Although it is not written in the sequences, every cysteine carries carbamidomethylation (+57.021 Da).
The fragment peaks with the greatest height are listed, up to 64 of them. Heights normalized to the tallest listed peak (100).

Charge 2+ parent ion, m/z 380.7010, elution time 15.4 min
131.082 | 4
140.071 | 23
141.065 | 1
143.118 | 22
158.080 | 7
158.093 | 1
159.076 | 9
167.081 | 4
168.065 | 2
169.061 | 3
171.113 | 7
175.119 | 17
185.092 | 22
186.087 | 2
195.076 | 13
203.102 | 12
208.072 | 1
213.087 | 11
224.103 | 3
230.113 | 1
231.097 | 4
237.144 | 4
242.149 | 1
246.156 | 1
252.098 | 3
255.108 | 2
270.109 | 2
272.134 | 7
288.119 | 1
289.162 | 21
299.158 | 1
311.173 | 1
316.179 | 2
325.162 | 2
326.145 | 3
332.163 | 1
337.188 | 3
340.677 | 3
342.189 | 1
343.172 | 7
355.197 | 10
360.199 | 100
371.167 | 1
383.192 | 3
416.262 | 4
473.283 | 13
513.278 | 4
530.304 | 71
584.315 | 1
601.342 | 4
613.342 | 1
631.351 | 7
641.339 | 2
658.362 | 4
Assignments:
y1	175.119
y2	289.162
y3	360.199
y4	473.283
y4 2+	237.144
y5	530.304
y6	631.351
y6 2+	316.179
b2	231.097
b3	288.119
y1-NH3	158.093
y2-NH3	272.134
y3-H2O	342.189
y3-NH3	343.172
y5-NH3	513.278
y6-H2O	613.342
b2-H2O	213.087
b3-H2O	270.109
b4-H2O	383.192
a2	203.102
internal GL-CO	143.118
internal GL	171.113
internal AN	186.087
internal GLA	242.149
Top hit: ETGLANR (prob. 99%)
Molecular formula: C30H53N11O12 | Monoisotopic mass: 759.3875 Da | Precursor error: -0.1 ppm | Matched intensity: 70% | Backbone bonds with an ion: 6 of 6 | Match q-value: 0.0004 | Source protein: Cystatin fetuin-B-type domain-containing protein (A0A8P4G3X5) | Position in protein: 177-183 | Taxon: Dicentrarchus labrax
Probably co-isolated: TGANGIAR [z=2] - b2 159.076, b3 230.113, y2 246.156, y4 416.262, y6 601.342, y7 658.362

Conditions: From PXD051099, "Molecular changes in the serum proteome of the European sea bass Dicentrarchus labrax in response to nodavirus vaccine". Sample: Dicentrarchus labrax. The sample: material: blood serum. Peptides were produced with trypsin as the protease. Source instrument: Orbitrap Exploris 480.